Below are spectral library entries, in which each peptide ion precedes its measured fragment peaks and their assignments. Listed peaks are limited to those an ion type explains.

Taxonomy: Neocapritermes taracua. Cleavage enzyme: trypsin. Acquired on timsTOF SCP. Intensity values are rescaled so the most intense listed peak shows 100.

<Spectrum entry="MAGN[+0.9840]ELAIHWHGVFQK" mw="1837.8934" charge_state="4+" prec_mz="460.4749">
<msms>
  <Peak peak_mz="217.082" ab="21" label="internal N[+0.9840]E-CO"/>
  <Peak peak_mz="245.074" ab="23" label="internal N[+0.9840]E"/>
  <Peak peak_mz="251.147" ab="16" label="internal IH"/>
  <Peak peak_mz="257.158" ab="24" label="y2-H2O"/>
  <Peak peak_mz="258.141" ab="34" label="y2-NH3"/>
  <Peak peak_mz="275.171" ab="17" label="y2"/>
  <Peak peak_mz="276.133" ab="22" label="internal FQ"/>
  <Peak peak_mz="294.152" ab="26" label="internal HGV"/>
  <Peak peak_mz="296.148" ab="17" label="internal HW-CO"/>
  <Peak peak_mz="302.094" ab="23" label="internal GN[+0.9840]E"/>
  <Peak peak_mz="322.184" ab="34" label="internal AIH"/>
  <Peak peak_mz="324.140" ab="52" label="internal HW"/>
  <Peak peak_mz="358.157" ab="15" label="internal N[+0.9840]EL"/>
  <Peak peak_mz="381.163" ab="18" label="internal WHG"/>
  <Peak peak_mz="422.236" ab="70" label="y3"/>
  <Peak peak_mz="429.191" ab="16" label="internal N[+0.9840]ELA"/>
  <Peak peak_mz="437.226" ab="17" label="internal IHW"/>
  <Peak peak_mz="480.231" ab="21" label="internal WHGV"/>
  <Peak peak_mz="504.171" ab="16" label="b5"/>
  <Peak peak_mz="518.221" ab="13" label="internal HWHG"/>
  <Peak peak_mz="521.303" ab="20" label="y4"/>
  <Peak peak_mz="561.294" ab="11" label="y5-NH3"/>
  <Peak peak_mz="578.323" ab="61" label="y5"/>
  <Peak peak_mz="668.360" ab="35" label="y11^2"/>
  <Peak peak_mz="715.381" ab="77" label="y6"/>
  <Peak peak_mz="901.460" ab="36" label="y7"/>
  <Peak peak_mz="1021.487" ab="13" label="y8-NH3"/>
  <Peak peak_mz="1038.518" ab="100" label="y8"/>
  <Peak peak_mz="1151.600" ab="33" label="y9"/>
  <Peak peak_mz="1205.621" ab="14" label="y10-NH3"/>
  <Peak peak_mz="1222.637" ab="69" label="y10"/>
  <Peak peak_mz="1446.746" ab="19" label="y12-H2O"/>
  <Peak peak_mz="1579.788" ab="11" label="y13"/>
  <Peak peak_mz="1636.806" ab="20" label="y14"/>
</msms>
</Spectrum>
Est. probability: 95%

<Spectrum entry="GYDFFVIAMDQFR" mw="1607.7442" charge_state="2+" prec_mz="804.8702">
<msms>
  <Peak peak_mz="295.141" ab="15" label="internal FF"/>
  <Peak peak_mz="336.117" ab="70" label="b3"/>
  <Peak peak_mz="450.243" ab="30" label="y3"/>
  <Peak peak_mz="565.267" ab="60" label="y4"/>
  <Peak peak_mz="630.243" ab="40" label="b5"/>
  <Peak peak_mz="696.304" ab="49" label="y5"/>
  <Peak peak_mz="729.317" ab="22" label="b6"/>
  <Peak peak_mz="767.342" ab="100" label="y6"/>
  <Peak peak_mz="880.427" ab="83" label="y7"/>
</msms>
</Spectrum>
Est. probability: 99%

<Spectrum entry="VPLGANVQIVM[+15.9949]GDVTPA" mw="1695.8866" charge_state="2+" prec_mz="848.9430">
<msms>
  <Peak peak_mz="288.153" ab="30" label="y3"/>
  <Peak peak_mz="320.086" ab="7" label="internal M[+15.9949]GD"/>
  <Peak peak_mz="373.167" ab="9" label="internal GDVT"/>
  <Peak peak_mz="552.308" ab="11" label="b6"/>
  <Peak peak_mz="623.378" ab="2" label="a7"/>
  <Peak peak_mz="651.374" ab="19" label="b7"/>
  <Peak peak_mz="706.302" ab="4" label="y7"/>
  <Peak peak_mz="779.431" ab="31" label="b8"/>
  <Peak peak_mz="805.366" ab="7" label="y8"/>
  <Peak peak_mz="875.487" ab="3" label="b9-NH3"/>
  <Peak peak_mz="892.517" ab="36" label="b9"/>
  <Peak peak_mz="918.446" ab="2" label="y9"/>
  <Peak peak_mz="974.550" ab="5" label="b10-NH3"/>
  <Peak peak_mz="991.585" ab="41" label="b10"/>
  <Peak peak_mz="1138.611" ab="29" label="b11"/>
  <Peak peak_mz="1310.664" ab="53" label="b13"/>
  <Peak peak_mz="1409.735" ab="16" label="b14"/>
  <Peak peak_mz="1446.780" ab="19" label="b15-CH4SO"/>
  <Peak peak_mz="1492.771" ab="35" label="b15-H2O"/>
  <Peak peak_mz="1510.776" ab="100" label="b15"/>
</msms>
</Spectrum>
Est. probability: 98%